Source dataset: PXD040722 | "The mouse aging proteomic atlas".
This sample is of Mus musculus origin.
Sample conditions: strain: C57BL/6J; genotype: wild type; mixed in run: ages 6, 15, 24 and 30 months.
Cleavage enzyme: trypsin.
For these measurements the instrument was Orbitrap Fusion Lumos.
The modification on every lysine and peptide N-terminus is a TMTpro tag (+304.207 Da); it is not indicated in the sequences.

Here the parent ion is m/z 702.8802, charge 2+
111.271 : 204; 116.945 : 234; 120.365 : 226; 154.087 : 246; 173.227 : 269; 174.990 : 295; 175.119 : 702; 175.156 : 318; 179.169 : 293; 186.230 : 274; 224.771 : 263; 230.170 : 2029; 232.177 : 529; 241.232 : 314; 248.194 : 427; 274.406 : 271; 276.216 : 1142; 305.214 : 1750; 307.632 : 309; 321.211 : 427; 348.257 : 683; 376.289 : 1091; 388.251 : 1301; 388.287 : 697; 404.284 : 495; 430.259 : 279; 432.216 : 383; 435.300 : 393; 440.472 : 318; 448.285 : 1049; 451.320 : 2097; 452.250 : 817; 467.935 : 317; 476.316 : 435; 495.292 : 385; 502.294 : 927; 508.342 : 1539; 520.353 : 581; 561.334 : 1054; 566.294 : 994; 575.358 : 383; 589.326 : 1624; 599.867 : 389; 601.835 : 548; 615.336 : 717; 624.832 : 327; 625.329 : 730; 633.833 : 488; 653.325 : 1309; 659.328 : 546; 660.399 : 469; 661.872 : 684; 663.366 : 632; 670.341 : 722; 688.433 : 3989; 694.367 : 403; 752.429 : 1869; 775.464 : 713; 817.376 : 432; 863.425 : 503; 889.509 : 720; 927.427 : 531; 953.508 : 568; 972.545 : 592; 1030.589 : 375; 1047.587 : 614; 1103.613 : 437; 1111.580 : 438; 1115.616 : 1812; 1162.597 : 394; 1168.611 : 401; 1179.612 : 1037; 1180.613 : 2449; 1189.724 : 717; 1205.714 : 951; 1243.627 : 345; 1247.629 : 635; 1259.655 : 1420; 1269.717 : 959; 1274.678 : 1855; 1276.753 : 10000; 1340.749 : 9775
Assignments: 451.320 [y1]; 508.342 [y2]; 752.429 [y4]; 953.508 [y6]; 452.250 [b1]; 566.294 [b2]; 653.325 [b3]; 688.433 [y4-CH4SO]; 775.464 [y5-CH4SO]; 889.509 [y6-CH4SO]; 502.294 [b2-CH4SO]; 589.326 [b3-CH4SO]; 625.329 [a3]; 694.367 [p-NH3²⁺]; 305.214 [whole tag]
Peptide: M[Oxidation]NSPM[Oxidation]GK (prob. 90%)
Modified residues: oxidation on M1 and oxidation on M5 | Elemental formula: C46[13C]14H103N11[15N]4O18S2 | Calculated monoisotopic mass: 1403.7398 Da | Precursor mass error: +4.3 ppm | Protein match: Alpha-N-acetylneuraminide alpha-2,8-sialyltransferase (St8sia1, Q64687) | Protein's organism: Mus musculus | Observed mass: 1403.746 Da | Residues whose order the peaks leave open: P4-M5